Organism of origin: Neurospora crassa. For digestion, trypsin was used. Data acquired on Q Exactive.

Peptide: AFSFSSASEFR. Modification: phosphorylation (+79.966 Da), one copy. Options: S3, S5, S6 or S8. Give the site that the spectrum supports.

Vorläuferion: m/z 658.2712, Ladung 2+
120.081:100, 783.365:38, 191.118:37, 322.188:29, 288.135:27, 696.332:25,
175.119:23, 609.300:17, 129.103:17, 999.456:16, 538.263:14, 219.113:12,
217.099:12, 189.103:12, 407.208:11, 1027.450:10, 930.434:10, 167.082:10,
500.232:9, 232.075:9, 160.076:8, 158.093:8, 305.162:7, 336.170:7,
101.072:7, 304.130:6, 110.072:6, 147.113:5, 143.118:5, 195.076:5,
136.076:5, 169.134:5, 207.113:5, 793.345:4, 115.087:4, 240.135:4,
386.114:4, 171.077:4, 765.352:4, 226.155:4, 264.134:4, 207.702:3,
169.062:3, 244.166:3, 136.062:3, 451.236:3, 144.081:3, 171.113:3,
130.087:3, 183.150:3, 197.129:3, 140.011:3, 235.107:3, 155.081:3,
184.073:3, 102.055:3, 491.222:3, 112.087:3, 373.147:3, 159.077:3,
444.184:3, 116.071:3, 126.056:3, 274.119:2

So it is S3: AFS(ph)FSSASEFR. S3, not S5, is consistent with b3 at 386.114, y7 at 783.365 and y8 at 930.434. Fits S3, not S6: y6 at 696.332, y7 at 783.365 and y8 at 930.434. Agreement with y5 at 609.300, y6 at 696.332 and y7 at 783.365 is found for S3 but not for S8.

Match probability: 0.99
Annotation:
  175.12 y1 +R
  322.19 y2 +F
  538.26 y4 +SE
  609.30 y5 +A
  696.33 y6 +S
  783.37 y7 +S
  930.43 y8 +F
  219.11 b2 +AF
  386.11 b3 +S(ph)
  158.09 y1-NH3
  305.16 y2-NH3
  765.35 y7-H2O
  999.46 y9-H3PO4
  500.23 y9-H3PO4^2
  288.14 b3-H3PO4
  191.12 a2
  159.08 int SA
  207.11 int FS-CO
  217.10 int FS-H2O
  235.11 int FS
  102.06 immonium E
  112.09 immonium R-NH3
  120.08 immonium F